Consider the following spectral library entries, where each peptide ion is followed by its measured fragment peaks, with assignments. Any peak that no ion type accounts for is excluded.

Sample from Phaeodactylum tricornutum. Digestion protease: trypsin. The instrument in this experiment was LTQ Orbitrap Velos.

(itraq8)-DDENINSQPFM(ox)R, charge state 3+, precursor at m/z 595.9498
{101.071, 56} [Imm-Q]
{102.055, 92} [Imm-E]
{175.119, 159} [y1]
{283.641, 109} [y4(2+)]
{305.209, 214} [whole tag]
{420.236, 169} [b1]
{502.277, 544} [y4-CH4SO]
{535.264, 319} [b2]
{566.276, 517} [y4]
{630.334, 72} [y5-CH4SO]
{664.305, 308} [b3]
{694.338, 51} [y5]
{717.367, 188} [y6-CH4SO]
{750.350, 81} [a4]
{778.348, 999} [b4]
{781.363, 151} [y6]
{831.409, 289} [y7-CH4SO]
{863.432, 56} [a5]
{878.379, 51} [y7-NH3]
{891.434, 228} [b5]
{895.405, 164} [y7]
Chance of being right: 99%

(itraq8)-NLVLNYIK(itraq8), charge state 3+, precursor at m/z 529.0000
{136.076, 378} [Imm-Y]
{228.134, 117} [internal LN]
{250.117, 49} [internal NY-CO]
{278.112, 36} [internal NY]
{282.703, 69} [y2(2+)]
{305.209, 61} [whole tag]
{419.252, 93} [b1]
{451.315, 999} [y1]
{477.797, 28} [y5(2+)]
{532.336, 353} [b2]
{564.399, 545} [y2]
{631.404, 531} [b3]
{727.460, 186} [y3]
{744.487, 211} [b4]
{841.505, 195} [y4]
{858.531, 394} [b5]
{937.559, 35} [y5-NH3]
{954.590, 109} [y5]
{1021.593, 217} [b6]
Chance of being right: 99%

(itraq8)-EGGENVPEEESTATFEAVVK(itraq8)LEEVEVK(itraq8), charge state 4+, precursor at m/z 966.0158
{227.102, 48} [internal PE]
{305.209, 34} [whole tag]
{356.146, 130} [internal PEE]
{434.250, 47} [b1]
{451.314, 167} [y1]
{485.188, 208} [internal PEEE]
{550.382, 92} [y2]
{572.221, 39} [internal PEEES]
{679.429, 79} [y3]
{778.497, 70} [y4]
{791.385, 223} [b5]
{841.019, 115} [y9(2+)]
{862.454, 44} [a6]
{890.448, 999} [b6]
{907.540, 69} [y5]
{926.072, 146} [y11(2+)]
{990.591, 198} [y12(2+)]
{991.220, 103} [y21(3+)]
{1036.583, 68} [y6]
{1064.126, 162} [y13(2+)]
{1114.650, 303} [y14(2+)]
{1116.549, 89} [b8]
{1149.662, 64} [y7]
{1150.166, 191} [y15(2+)]
{1200.687, 89} [y16(2+)]
{1244.202, 109} [y17(2+)]
{1308.716, 28} [y18(2+)]
{1309.229, 50} [y18(2+) 13C]
{1477.312, 36} [y21-H2O(2+)]
{1486.292, 101} [y21(2+)]
Chance of being right: 99%

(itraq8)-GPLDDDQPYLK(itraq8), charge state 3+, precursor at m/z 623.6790
{101.071, 95} [Imm-Q]
{136.076, 124} [Imm-Y]
{203.067, 47} [internal DD-CO]
{231.061, 144} [internal DD]
{233.129, 400} [internal PY-CO]
{261.123, 233} [internal PY]
{305.209, 248} [whole tag]
{346.088, 98} [internal DDD]
{362.231, 564} [b1]
{412.761, 282} [y4(2+)]
{451.315, 999} [y1]
{544.375, 56} [a3]
{556.225, 63} [internal PLDDD]
{564.398, 639} [y2]
{572.367, 311} [b3]
{687.396, 255} [b4]
{727.462, 300} [y3]
{802.421, 196} [b5]
{824.514, 625} [y4]
{917.449, 378} [b6]
{1017.511, 101} [a7]
{1045.507, 550} [b7]
Chance of being right: 99%

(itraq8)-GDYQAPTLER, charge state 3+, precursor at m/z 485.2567
{101.071, 142} [Imm-Q]
{112.087, 35} [Imm-R-NH3]
{136.076, 748} [Imm-Y]
{175.119, 225} [y1]
{181.097, 41} [internal PT-H2O]
{199.108, 34} [internal PT]
{292.129, 50} [internal YQ]
{304.159, 31} [y2]
{308.177, 187} [y5(2+)]
{362.232, 114} [b1]
{417.245, 99} [y3]
{477.257, 999} [b2]
{518.292, 187} [y4]
{597.337, 102} [y5-H2O]
{598.324, 60} [y5-NH3]
{612.326, 76} [a3]
{615.345, 751} [y5]
{640.321, 303} [b3]
{668.377, 30} [y6-H2O]
{686.383, 272} [y6]
{740.382, 65} [a4]
{768.379, 220} [b4]
{797.420, 45} [y7-NH3]
{814.445, 55} [y7]
{839.417, 58} [b5]
Chance of being right: 99%

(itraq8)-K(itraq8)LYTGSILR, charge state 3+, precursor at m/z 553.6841
{136.075, 51} [Imm-Y]
{158.093, 40} [y1-NH3]
{175.119, 416} [y1]
{271.177, 71} [y2-NH3]
{369.256, 818} [b1(2+)]
{425.799, 326} [b2(2+)]
{507.332, 195} [b3(2+)]
{545.339, 204} [y5]
{547.679, 122} [prec-H2O(3+)]
{557.860, 66} [b4(2+)]
{586.363, 67} [b5(2+)]
{620.874, 186} [b6-H2O(2+)]
{629.879, 252} [b6(2+)]
{646.388, 316} [y6]
{677.421, 108} [b7-H2O(2+)]
{677.919, 999} [b7-NH3(2+)]
{686.418, 115} [b7(2+)]
{809.451, 367} [y7]
{922.535, 471} [y8]
{1354.842, 66} [b7-NH3]
{1355.844, 71} [b7-NH3 13C]
Chance of being right: 99%